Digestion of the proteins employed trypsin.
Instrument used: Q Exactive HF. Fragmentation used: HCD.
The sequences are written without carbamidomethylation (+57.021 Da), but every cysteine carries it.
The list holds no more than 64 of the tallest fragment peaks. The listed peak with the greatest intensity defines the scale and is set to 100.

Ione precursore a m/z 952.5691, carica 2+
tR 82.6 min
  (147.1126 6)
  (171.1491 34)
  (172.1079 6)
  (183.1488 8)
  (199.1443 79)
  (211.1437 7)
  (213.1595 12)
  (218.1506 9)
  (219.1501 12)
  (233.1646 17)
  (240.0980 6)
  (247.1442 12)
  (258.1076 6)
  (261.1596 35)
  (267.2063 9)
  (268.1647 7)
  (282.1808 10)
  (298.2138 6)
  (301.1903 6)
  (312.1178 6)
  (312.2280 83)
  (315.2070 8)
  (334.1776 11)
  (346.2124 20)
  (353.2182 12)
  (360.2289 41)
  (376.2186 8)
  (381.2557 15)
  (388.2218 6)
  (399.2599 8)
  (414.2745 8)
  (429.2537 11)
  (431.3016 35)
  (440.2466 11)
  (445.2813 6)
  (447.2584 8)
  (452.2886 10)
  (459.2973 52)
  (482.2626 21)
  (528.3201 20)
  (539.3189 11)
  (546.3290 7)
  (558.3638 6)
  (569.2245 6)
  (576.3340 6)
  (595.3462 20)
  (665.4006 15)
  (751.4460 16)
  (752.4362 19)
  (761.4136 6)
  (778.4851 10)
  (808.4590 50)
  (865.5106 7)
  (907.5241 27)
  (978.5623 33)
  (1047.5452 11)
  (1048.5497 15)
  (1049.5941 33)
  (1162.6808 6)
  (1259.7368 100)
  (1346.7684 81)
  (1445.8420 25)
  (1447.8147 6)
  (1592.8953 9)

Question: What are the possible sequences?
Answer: VVLFVSPLAAVGGVITYAK (firm)

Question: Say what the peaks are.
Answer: {"y1": 147.11, "y2": 218.15, "y4": 482.26, "y5": 595.35, "y7": 751.45, "y8": 808.46, "y9": 907.52, "y10": 978.56, "y11": 1049.59, "y12": 1162.68, "y13": 1259.74, "y14": 1346.77, "y15": 1445.84, "y16": 1592.90, "b2": 199.14, "b3": 312.23, "b4": 459.30, "b5": 558.36, "a2": 171.15, "a4": 431.30, "internal PL-CO": 183.15, "internal PL": 211.14, "internal VL": 213.16, "internal FV-CO": 219.15, "internal LF-CO": 233.16, "internal FV": 247.14, "internal LF": 261.16, "internal PLA": 282.18, "internal FVS": 334.18, "internal PLAA": 353.22, "internal VLF": 360.23, "internal LFVS": 447.26, "internal PLAAV": 452.29}
Likely co-fragmented peptide: QAEQELADAHEQLNEVSAQNASISAAK [z=3] - y4 376.22, y6 576.33, y8 761.41, y11 1047.55